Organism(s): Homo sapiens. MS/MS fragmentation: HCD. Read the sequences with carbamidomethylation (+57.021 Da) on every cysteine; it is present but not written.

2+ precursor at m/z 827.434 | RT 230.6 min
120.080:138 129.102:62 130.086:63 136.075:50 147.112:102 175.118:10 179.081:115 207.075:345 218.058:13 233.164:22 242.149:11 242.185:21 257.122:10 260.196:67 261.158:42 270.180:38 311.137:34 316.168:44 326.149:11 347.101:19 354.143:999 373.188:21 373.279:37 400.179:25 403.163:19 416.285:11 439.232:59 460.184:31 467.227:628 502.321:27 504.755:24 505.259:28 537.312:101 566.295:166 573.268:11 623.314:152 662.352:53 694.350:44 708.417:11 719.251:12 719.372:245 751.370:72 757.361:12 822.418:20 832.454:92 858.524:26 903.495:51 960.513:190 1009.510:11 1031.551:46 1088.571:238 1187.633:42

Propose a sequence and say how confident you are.
[+43.0058]-YFLVGAGAIGCELLK (99%)

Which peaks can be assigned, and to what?
m/z 120.080: imm F
m/z 129.102: y1-H2O
m/z 130.086: y1-NH3
m/z 136.075: imm Y
m/z 147.112: y1
m/z 179.081: a1
m/z 207.075: b1
m/z 218.058: internal GC
m/z 233.164: internal FL-CO
m/z 242.149: internal GAI
m/z 242.185: y2-H2O
m/z 257.122: internal GAGA
m/z 260.196: y2
m/z 261.158: internal FL
m/z 270.180: internal LVG
m/z 326.149: a2
m/z 347.101: internal GCE
m/z 354.143: b2
m/z 373.279: y3
m/z 403.163: internal CEL
m/z 439.232: a3
m/z 460.184: internal IGCE
m/z 467.227: b3
m/z 502.321: y4
m/z 566.295: b4
m/z 623.314: b5
m/z 662.352: y5
m/z 694.350: b6
m/z 719.372: y6
m/z 751.370: b7
m/z 832.454: y7
m/z 903.495: y8
m/z 960.513: y9
m/z 1031.551: y10
m/z 1088.571: y11
m/z 1187.633: y12

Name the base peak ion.
m/z 354.143 corresponds to b2, i.e. the first 2 residues (YF), charge 1+.